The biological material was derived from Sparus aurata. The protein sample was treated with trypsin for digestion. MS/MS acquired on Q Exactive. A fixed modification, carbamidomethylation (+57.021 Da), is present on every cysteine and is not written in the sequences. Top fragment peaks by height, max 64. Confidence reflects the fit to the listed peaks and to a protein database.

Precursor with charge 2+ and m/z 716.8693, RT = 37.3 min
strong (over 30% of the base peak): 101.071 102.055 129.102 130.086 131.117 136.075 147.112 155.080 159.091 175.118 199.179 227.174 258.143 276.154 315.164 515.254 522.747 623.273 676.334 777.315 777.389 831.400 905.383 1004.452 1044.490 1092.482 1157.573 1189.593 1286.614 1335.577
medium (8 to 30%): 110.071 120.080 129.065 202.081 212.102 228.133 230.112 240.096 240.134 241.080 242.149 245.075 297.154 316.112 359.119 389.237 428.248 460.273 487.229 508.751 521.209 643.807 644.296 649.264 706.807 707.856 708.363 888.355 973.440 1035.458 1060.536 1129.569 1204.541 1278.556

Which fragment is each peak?
102.055 [imm. E], 129.102 [y1-18], 130.086 [y1-17], 147.112 [y1], 258.143 [y2-18], 276.154 [y2], 389.237 [y3], 460.273 [y4], 487.229 [b8^2], 515.254 [b4], 522.747 [b9^2], 643.807 [b11^2], 644.296 [b5], 707.856 [precursor-18^2], 708.363 [precursor-18^2 M+1], 1044.490 [b9], 1157.573 [b10], 1286.614 [b11]

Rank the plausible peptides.
RKDDELSEALEK (secure, 99%)
Probably mixed in: LSNLVQQQACDR/2 at m/z 716.36, with 175.118 [y1], 315.164 [b3], 428.248 [b4], 521.209 [y4], 649.264 [y5], 905.383 [y7], 1004.452 [y8]